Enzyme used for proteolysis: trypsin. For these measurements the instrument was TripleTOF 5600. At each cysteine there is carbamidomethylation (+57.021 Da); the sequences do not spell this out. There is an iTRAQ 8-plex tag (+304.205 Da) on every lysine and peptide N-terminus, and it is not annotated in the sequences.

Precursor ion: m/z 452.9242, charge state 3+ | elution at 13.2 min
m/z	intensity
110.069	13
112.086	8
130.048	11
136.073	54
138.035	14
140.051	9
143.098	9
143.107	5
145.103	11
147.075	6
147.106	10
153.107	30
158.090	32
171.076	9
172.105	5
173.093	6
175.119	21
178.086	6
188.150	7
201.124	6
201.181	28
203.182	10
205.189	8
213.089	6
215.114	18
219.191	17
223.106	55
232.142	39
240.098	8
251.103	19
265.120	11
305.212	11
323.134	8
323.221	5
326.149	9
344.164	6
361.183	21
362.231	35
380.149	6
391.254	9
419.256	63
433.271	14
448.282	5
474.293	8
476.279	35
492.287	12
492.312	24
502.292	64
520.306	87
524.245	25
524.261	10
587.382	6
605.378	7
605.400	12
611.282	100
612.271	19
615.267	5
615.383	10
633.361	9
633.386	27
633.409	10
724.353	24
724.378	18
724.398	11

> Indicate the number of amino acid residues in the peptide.
The peptide is 10 residues long.

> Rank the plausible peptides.
  GGTLISYEGR [high]

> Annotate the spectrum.
175.119 y1
232.142 y2
361.183 y3
524.245 y4
611.282 y5
724.353 y6
362.231 b1
419.256 b2
520.306 b3
633.386 b4
158.090 y1-NH3
215.114 y2-NH3
502.292 b3-H2O
615.383 b4-H2O
391.254 a2
492.312 a3
201.124 int. IS
223.106 int. SY-CO
251.103 int. SY
112.086 imm(R-NH3)
136.073 imm(Y)
305.212 intact tag

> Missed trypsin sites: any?
No, none.

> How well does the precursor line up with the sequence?
With a calculated m/z of 452.9190, the error comes to +11.5 ppm.

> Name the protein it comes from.
UTP--glucose-1-phosphate uridylyltransferase (Ahy_A03g011249, A0A445DQ58), residues 263 to 272 (shared; other genes: 3).

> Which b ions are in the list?
b1, b2, b3 and b4.